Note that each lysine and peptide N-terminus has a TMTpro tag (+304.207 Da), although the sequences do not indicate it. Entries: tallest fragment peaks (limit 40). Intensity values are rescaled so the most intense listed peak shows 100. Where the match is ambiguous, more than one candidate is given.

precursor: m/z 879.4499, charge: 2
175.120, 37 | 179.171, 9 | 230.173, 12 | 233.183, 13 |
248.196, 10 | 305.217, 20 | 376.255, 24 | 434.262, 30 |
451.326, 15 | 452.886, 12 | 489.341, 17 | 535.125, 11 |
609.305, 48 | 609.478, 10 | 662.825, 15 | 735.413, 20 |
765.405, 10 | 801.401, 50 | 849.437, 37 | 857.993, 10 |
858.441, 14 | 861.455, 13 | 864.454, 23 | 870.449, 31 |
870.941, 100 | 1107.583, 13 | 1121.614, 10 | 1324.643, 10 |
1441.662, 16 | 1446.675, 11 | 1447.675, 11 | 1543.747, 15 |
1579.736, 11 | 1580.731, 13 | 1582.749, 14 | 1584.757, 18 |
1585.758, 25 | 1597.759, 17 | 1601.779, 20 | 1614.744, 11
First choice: ELGMEERPYSSR
Chance of being right: 0.99
Next best: none close
Modified residues: only the fixed ones; Calculated mass: 1756.8739 Da; Error: +6.5 ppm; Explained intensity: 43%; Protein: ADP-ribosylhydrolase ARH3 (Adprs, Q8CG72); Position in protein: 240-251; Observed mass: 1756.885 Da
Peak annotations: 175.120 is y1 | 305.217 is tag ion | 434.262 is b1 | 609.305 is y5 | 662.825 is y11²⁺ | 735.413 is b4 | 765.405 is y6 | 864.454 is b5 | 870.449 is p-H2O²⁺ | 870.941 is p-NH3²⁺ | 1324.643 is y11

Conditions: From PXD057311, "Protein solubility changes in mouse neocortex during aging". The sample was obtained from Mus musculus. Neocortex tissue fractions run on short gels, in-gel trypsin digestion, TMT 18-plex labelling, pooling, basic pH reverse phase fractionation, nano C18 LC-MS/MS (90 min gradient) in data-dependent HCD mode on an Orbitrap. The sample was digested using trypsin. Fragment spectra were generated by HCD and measured on Orbitrap Exploris 480.